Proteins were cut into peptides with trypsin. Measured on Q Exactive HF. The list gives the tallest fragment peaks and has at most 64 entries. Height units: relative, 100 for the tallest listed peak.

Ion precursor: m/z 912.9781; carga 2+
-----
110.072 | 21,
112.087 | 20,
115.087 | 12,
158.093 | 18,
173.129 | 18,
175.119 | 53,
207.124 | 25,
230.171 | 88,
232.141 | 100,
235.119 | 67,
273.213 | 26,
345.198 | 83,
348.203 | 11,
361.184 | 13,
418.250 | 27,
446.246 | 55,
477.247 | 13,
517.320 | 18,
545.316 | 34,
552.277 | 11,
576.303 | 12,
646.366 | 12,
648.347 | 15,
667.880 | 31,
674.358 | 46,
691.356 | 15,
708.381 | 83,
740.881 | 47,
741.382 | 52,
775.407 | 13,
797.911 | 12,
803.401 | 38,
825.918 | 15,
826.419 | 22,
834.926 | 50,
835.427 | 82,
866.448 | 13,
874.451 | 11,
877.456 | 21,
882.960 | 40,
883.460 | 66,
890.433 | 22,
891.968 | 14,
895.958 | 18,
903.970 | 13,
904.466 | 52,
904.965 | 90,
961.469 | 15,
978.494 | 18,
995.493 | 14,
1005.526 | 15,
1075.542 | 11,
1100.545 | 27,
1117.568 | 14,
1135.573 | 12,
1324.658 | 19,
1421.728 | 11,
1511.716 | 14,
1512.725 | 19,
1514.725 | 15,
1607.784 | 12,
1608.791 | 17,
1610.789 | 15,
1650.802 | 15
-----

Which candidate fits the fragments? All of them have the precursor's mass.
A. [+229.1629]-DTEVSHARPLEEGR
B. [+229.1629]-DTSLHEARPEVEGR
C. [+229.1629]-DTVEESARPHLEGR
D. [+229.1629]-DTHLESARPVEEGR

(C)
Matched b and y ion counts: 10 for A, 9 for B, 15 for C and 8 for D.

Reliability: high, 99%
What each peak is:
232.14	y2
904.97	prec-NH3^2+i
230.17	intact tag
708.38	y6
345.20	b1
235.12	internal PH
446.25	b2
175.12	y1
904.47	prec-NH3^2
741.38	y13^2+i
740.88	y13^2
674.36	b4
803.40	b5
545.32	b3
1100.55	b8-NH3
418.25	a2
207.12	internal PH-CO
890.43	b6
826.42	b13^2+i
110.07	imm(H)
112.09	imm(R-NH3)
517.32	a3
158.09	y1-NH3
825.92	b13^2
1005.53	y9-NH3
961.47	b7
691.36	y6-NH3
1117.57	b8
361.18	y3
477.25	internal PHLE
903.97	prec-H2O^2
775.41	a5
576.30	y10^2
646.37	a4
348.20	internal PHL